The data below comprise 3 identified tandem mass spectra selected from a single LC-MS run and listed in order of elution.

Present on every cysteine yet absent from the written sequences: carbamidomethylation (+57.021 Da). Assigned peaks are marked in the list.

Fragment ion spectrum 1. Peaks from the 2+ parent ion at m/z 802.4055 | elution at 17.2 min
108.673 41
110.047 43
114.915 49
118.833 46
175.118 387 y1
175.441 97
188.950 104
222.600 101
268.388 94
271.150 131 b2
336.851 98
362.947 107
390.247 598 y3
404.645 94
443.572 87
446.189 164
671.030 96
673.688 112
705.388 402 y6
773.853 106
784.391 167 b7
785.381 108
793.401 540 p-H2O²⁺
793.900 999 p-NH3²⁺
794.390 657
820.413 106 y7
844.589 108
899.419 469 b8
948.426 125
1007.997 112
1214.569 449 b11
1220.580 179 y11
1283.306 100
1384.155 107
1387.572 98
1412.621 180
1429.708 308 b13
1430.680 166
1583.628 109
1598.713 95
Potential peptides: {"NRISSPEDISDSKR": 0.90}

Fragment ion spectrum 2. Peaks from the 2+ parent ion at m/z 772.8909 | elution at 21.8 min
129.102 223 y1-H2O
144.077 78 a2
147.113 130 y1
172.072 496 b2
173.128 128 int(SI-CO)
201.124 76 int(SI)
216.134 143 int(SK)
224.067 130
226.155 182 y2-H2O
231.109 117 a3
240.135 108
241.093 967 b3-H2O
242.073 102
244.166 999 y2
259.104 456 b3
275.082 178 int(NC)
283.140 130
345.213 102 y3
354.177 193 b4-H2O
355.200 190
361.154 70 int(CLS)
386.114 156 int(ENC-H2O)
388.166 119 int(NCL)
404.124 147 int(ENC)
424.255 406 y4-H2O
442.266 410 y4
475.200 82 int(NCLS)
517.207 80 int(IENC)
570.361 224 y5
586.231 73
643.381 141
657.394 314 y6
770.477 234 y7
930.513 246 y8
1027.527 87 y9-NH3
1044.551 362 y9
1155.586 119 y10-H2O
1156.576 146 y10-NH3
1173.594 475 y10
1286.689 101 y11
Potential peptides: {"NGSIENCLSKPTPK": 0.99}

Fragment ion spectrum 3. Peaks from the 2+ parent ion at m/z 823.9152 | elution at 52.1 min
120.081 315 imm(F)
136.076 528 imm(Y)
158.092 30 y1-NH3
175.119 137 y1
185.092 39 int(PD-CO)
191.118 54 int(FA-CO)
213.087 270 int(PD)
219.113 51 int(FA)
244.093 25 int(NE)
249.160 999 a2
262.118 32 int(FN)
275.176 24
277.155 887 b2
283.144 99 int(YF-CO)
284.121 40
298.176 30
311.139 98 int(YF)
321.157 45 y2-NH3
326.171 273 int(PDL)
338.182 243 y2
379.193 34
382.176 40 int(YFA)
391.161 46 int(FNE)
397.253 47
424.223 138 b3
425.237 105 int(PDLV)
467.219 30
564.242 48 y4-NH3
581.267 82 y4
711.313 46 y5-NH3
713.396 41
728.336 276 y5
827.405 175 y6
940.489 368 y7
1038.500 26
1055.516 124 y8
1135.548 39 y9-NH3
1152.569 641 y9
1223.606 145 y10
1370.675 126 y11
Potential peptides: {"LYFAPDLVFNEYR": 0.99}

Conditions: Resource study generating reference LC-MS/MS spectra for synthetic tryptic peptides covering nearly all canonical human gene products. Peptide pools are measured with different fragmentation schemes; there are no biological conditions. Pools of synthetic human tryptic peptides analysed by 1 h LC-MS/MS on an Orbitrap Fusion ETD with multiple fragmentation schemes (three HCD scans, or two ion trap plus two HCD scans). Sample conditions: run type: standard. Fragmentation type: HCD. Origin: chemical peptide synthesis.